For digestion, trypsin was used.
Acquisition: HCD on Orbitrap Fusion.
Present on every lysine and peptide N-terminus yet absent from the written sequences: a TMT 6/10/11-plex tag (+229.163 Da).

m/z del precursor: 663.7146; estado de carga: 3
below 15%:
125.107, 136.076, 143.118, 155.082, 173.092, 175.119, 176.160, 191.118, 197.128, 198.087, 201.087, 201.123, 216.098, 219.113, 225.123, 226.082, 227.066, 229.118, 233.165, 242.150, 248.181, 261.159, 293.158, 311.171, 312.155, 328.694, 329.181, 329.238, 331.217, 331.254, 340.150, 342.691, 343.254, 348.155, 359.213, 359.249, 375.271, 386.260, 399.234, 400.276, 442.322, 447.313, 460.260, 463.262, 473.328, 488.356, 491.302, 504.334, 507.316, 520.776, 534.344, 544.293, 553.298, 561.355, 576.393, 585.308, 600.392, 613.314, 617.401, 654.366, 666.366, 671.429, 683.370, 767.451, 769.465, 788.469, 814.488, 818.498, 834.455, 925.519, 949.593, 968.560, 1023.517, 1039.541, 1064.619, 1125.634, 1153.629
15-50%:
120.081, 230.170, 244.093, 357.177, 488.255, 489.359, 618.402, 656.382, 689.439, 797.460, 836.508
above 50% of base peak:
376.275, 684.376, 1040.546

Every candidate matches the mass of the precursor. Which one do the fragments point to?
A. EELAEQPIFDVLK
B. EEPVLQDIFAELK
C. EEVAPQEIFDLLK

B fits best. Ion matches (b and y): 4 for A, 15 for B and 4 for C.

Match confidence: 0.99
Explained peaks: 376.275 = y1, 489.359 = y2, 618.402 = y3, 689.439 = y4, 836.508 = y5, 949.593 = y6, 1064.619 = y7, 359.213 = b1, 488.255 = b2, 585.308 = b3, 684.376 = b4, 797.460 = b5, 925.519 = b6, 1040.546 = b7, 1153.629 = b8, 359.249 = y1-NH3, 600.392 = y3-H2O, 671.429 = y4-H2O, 818.498 = y5-H2O, 666.366 = b4-H2O, 1023.517 = b7-NH3, 331.217 = a1, 460.260 = a2, 656.382 = a4, 769.465 = a5, 1125.634 = a8, 173.092 = internal-AE-CO, 191.118 = internal-FA-CO, 197.128 = internal-PV, 201.087 = internal-AE, 201.123 = internal-DI-CO, 216.098 = internal-QD-CO, 219.113 = internal-FA, 229.118 = internal-DI, 233.165 = internal-IF-CO, 242.150 = internal-LQ, 244.093 = internal-QD, 261.159 = internal-IF, 348.155 = internal-FAE, 357.177 = internal-LQD, 553.298 = internal-PVLQD, 120.081 = immonium F, 230.170 = intact tag